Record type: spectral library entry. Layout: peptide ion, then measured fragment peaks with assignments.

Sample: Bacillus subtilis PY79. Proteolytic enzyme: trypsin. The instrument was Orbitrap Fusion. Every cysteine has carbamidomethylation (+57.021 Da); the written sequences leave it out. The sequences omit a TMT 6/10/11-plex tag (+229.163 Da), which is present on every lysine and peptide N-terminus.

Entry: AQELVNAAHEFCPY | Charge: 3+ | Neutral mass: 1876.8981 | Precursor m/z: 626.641
Ion m/z	Int.	Ion
259.269	1.00
1026.581	0.85	b8
955.545	0.62	b7
671.395	0.58	b4
279.135	0.58	y2
110.072	0.55	imm. H
558.311	0.55	b3
1292.685	0.53	b10
230.171	0.43	intact tag
770.464	0.41	b5
376.277	0.37
884.507	0.34	b6
1163.641	0.32	b9
1251.737	0.22
248.182	0.18
489.362	0.16
136.076	0.16	imm. Y
1274.700	0.14
1135.646	0.14	a9
120.081	0.14	imm. F
682.411	0.12
597.394	0.11
700.436	0.11
267.110	0.11	int. HE
429.268	0.11	b2
896.560	0.10
1373.780	0.10
530.319	0.09	a3
1439.754	0.09	b11
1264.689	0.08	a10
786.457	0.08
175.119	0.08
894.492	0.08
785.440	0.07
301.208	0.07	b1
1145.618	0.07
667.437	0.07
1009.556	0.07	b8-17
1486.857	0.06
602.447	0.06
1508.775	0.06
213.088	0.06
396.168	0.06
799.506	0.06
523.228	0.06
643.401	0.06	a4
526.321	0.05
1245.684	0.05
629.400	0.05
343.256	0.05
577.358	0.05
133.043	0.05	imm. C(cam)
560.399	0.05
472.299	0.05
176.160	0.05
338.147	0.05	int. AHE
568.369	0.05
527.378	0.05
998.586	0.05	a8
477.222	0.05
102.055	0.04	imm. E
317.176	0.04
981.535	0.04
233.129	0.04
$$$$
Probability: 0.99